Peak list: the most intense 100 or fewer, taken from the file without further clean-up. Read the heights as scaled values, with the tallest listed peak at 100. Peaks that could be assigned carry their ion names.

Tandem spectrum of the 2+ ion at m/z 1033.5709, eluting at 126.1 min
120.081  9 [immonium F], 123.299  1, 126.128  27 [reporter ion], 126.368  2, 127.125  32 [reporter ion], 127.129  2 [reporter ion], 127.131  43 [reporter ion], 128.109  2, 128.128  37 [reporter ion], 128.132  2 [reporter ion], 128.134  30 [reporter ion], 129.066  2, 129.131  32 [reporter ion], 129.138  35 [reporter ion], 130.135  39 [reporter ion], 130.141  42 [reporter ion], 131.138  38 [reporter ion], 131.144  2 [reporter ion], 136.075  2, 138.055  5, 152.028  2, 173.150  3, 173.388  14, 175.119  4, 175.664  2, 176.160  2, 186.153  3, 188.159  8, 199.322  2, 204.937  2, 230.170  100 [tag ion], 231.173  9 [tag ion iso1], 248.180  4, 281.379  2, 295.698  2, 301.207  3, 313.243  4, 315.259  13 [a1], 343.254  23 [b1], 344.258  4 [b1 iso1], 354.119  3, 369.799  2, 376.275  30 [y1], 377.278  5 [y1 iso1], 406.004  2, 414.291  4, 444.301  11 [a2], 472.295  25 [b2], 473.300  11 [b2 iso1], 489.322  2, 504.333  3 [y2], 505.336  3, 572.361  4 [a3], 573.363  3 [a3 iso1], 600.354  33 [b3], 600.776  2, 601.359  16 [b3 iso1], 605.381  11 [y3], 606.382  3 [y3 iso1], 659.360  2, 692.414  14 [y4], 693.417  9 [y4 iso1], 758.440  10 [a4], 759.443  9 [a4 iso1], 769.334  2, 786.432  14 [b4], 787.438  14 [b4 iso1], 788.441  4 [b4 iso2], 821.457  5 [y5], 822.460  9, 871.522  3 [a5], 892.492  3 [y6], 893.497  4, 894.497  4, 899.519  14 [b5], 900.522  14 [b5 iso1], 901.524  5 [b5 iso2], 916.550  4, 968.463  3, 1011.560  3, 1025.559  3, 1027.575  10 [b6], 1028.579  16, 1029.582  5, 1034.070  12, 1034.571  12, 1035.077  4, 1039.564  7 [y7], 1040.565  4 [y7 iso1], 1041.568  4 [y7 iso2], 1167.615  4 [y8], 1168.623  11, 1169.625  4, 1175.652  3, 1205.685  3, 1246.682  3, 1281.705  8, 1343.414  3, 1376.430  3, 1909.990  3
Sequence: [+229.1629]-LEQWLQFAESTQK[+229.1629], probability 99%
Modifications: a TMT 6/10/11-plex tag on the N-terminus and a TMT 6/10/11-plex tag on K13; Calculated mass: 2065.1250 Da; Bond coverage: 12 of 12; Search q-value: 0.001; From protein: Muscle-specific protein 300 kDa (Msp300, M9MRD1); Location: 12011-12023; Organism: Drosophila melanogaster; Precursor neutral mass: 2065.127 Da; Stretches of unproven order: none

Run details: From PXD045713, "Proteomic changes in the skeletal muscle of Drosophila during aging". The sample is from Drosophila melanogaster. Conditions of this sample: run type: fraction series; strain: w1118; material: thorax (skeletal muscle), male; mixed conditions: age 1 week and 8 weeks; fraction: 8. Peptides were generated by digestion with trypsin. The instrument was Orbitrap Fusion, and the fragmentation method was HCD.